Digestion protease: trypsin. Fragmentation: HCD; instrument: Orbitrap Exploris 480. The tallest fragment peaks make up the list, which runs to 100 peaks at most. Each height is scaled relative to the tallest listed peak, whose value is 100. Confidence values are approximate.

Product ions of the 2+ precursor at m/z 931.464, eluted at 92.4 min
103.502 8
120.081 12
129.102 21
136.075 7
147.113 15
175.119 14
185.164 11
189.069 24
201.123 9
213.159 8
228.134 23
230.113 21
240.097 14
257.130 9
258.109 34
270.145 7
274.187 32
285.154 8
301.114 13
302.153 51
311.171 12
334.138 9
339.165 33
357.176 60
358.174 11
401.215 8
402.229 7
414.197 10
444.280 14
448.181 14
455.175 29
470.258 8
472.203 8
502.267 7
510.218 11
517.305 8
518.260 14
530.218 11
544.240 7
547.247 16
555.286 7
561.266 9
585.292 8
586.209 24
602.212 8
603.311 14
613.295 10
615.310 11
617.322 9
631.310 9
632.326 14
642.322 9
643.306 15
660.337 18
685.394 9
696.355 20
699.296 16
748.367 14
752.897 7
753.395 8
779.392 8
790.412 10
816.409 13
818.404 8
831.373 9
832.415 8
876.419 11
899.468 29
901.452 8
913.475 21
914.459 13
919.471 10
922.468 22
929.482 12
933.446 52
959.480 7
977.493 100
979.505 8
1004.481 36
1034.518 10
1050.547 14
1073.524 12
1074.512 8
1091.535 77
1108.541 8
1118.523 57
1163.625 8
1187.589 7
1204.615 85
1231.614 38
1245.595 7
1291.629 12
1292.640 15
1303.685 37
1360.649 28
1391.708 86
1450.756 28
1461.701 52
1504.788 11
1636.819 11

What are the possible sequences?
GMLVTELNAGQMVEDVR, probability 0.99

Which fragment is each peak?
175.119 (y1), 189.069 (b2), 274.187 (y2), 302.153 (b3), 339.165 (int(ELN-H2O)), 357.176 (int(ELN)), 502.267 (b5), 518.260 (y4), 613.295 (b6-H2O), 617.322 (y5), 631.310 (b6), 748.367 (y6), 876.419 (y7), 929.482 (b9), 933.446 (y8), 1004.481 (y9), 1118.523 (y10), 1231.614 (y11), 1245.595 (b12), 1360.649 (y12), 1461.701 (y13)

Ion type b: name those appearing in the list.
b2, b3, b5, b6, b9 and b12.

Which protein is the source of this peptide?
3-methyl-2-oxobutanoate dehydrogenase (HMPREF2531_00793, A0A139LS65, Bacteroides intestinalis), residues 309 to 325 (shared; other genes: 2).

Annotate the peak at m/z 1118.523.
m/z 1118.523 is due to y10, that is, the last 10 residues (NAGQMVEDVR), charge 1+.